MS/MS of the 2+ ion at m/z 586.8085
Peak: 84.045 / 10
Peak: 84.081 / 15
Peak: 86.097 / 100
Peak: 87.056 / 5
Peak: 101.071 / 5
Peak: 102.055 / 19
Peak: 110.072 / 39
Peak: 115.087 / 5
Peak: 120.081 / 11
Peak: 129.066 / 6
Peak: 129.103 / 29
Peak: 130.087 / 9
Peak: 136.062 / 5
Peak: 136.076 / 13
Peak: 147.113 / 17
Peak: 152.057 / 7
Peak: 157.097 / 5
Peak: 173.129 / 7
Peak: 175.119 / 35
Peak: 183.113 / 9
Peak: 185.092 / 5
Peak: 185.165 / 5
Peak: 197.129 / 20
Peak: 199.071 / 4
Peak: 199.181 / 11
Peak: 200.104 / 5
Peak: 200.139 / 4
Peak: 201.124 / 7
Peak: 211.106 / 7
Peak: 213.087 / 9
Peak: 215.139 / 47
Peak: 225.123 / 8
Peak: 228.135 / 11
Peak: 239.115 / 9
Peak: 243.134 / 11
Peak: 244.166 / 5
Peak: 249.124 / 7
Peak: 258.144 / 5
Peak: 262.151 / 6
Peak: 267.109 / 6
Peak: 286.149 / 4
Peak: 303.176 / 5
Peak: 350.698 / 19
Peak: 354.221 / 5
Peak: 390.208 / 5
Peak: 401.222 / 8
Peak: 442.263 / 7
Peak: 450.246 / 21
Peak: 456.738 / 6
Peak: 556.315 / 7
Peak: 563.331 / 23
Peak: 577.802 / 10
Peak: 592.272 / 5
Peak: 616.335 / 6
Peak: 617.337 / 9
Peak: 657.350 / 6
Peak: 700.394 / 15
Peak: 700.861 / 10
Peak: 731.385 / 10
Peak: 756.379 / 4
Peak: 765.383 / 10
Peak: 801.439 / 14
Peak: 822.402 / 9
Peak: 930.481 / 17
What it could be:
* EIETHIFQR (0.99)
Modifications: none; Calculated monoisotopic mass: 1171.5986 Da; Mass error: +3.3 ppm; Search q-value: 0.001; Neutral mass: 1171.602 Da; Order not shown by the fragments: E1-I2
Peaks accounted for:
mz,ion
86.097,immonium L/I
215.139,a2
110.072,immonium H
175.119,y1
563.331,y4
450.246,y3
350.698,y5++
102.055,a1
930.481,y7
700.394,y5
801.439,y6
243.134,b2
120.081,immonium F
577.802,precursor-H2O++
84.045,immonium E-H2O
239.115,internal TH
401.222,y6++
225.123,b2-H2O
456.738,y7-H2O++
303.176,y2
101.071,immonium Q
592.272,b5-H2O
286.149,y2-NH3

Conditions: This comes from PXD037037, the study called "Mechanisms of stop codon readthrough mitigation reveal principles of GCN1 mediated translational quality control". Species in the dataset: Caenorhabditis elegans and Homo sapiens. Peptides were produced with trypsin as the protease. MS2 spectra: HCD, acquired on Q Exactive HF.